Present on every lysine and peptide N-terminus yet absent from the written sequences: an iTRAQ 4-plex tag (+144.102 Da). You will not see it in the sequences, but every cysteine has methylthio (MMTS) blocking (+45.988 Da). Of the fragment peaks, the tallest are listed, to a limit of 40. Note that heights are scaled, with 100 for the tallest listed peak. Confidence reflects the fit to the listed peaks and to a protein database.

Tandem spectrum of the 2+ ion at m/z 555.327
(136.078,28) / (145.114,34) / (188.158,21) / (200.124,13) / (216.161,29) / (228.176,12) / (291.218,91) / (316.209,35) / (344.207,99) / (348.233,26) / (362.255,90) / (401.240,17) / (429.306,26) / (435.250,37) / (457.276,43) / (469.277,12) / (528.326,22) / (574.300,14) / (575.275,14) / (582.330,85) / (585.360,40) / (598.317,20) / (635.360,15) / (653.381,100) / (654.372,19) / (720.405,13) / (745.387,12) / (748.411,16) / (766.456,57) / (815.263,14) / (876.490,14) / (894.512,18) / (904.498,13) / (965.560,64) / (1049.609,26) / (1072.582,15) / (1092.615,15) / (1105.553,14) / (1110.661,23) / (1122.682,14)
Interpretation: AQIAGYAK
Estimated confidence: firm, 99%
Modifications: only the fixed ones
Monoisotopic mass: 1108.6484 Da
Bonds covered: 6 of 7
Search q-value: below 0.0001
Fragment assignments: 653.38 y5, 344.21 b2, 291.22 y1, 362.26 y2, 582.33 y4, 766.46 y6, 316.21 a2, 136.08 immonium Y, 528.33 b4, 894.51 y7, 748.41 b6

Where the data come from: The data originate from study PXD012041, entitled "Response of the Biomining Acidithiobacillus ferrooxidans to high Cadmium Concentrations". Origin (species): Acidithiobacillus ferrooxidans ATCC 53993. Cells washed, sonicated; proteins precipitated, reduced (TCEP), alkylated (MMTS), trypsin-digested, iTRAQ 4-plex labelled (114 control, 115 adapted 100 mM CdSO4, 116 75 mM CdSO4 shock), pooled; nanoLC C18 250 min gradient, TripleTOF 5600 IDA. Recorded for this sample: strain: ATCC 53993; material: cells; itraq mix: control (114), adapted to 100 mM CdSO4 (115), 60 min shock in 75 mM CdSO4 (116). Proteins were proteolysed with trypsin. The mass spectrometer used for acquisition was TripleTOF 5600.